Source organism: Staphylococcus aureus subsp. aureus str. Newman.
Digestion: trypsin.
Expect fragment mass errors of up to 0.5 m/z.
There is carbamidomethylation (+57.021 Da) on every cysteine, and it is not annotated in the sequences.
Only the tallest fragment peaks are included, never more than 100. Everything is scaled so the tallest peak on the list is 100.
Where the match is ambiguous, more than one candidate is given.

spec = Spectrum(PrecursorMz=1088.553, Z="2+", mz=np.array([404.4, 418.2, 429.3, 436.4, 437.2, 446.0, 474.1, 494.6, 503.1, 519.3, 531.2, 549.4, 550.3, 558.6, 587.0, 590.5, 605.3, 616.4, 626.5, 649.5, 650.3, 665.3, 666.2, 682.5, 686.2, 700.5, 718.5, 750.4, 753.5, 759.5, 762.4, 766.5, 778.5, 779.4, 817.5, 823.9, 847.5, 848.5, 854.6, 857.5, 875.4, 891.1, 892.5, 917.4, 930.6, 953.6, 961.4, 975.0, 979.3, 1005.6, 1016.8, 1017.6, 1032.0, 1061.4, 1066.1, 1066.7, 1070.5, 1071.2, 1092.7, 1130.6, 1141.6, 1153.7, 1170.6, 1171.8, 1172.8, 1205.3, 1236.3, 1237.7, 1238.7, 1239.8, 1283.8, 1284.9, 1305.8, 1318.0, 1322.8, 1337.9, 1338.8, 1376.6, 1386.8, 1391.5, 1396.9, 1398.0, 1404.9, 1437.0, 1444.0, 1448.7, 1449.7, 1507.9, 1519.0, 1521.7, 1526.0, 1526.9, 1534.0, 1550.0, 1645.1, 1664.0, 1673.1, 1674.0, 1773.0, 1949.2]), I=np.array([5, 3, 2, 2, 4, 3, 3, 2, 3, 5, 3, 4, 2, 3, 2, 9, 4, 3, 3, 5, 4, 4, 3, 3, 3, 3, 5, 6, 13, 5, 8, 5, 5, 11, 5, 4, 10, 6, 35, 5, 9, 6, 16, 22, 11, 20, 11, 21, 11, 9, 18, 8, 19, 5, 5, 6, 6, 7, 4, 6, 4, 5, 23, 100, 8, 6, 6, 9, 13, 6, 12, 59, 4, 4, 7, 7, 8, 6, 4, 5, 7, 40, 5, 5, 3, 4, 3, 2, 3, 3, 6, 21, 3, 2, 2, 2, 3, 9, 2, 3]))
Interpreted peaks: 404.4: y3 +K[Label:13C(6)15N(2)]LK[Label:13C(6)15N(2)]; 519.3: y4 +D; 590.5: y5 +A; 753.5: y6 +Y; 854.6: y7 +T; 953.6: y8 +V; 1171.8: y10 +SM; 1284.9: y11 +L; 1398.0: y12 +L; 1526.9: y13 +E; 1674.0: y14 +F; 917.4: y15^2+ +C; 1949.2: y16 +D; 975.0: y16^2+; 1032.0: y17^2+ +N; 650.3: b5; 779.4: b6 +E; 892.5: b7 +L; 1005.6: b8 +L; 1092.7: b9 +S; 1322.8: b11 +MV; 1773.0: b15; 1066.7: y9-18; 1153.7: y10-18; 762.4: b6-17; 875.4: b7-17; 1172.8: y10 isotope
Potential peptides:
- INDCFELLSMVTYADK[Label:13C(6)15N(2)]LK[Label:13C(6)15N(2)] (99%)
Mods: a heavy SILAC label on K16 and a heavy SILAC label on K18; Elemental formula: C84[13C]12H154N18[15N]4O30S2; Share of listed intensity explained: 55%; Cleavages seen: 15 of 17; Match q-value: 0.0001; Protein match: Transcriptional regulator SarA (sarA, A6QES8); Species: Staphylococcus aureus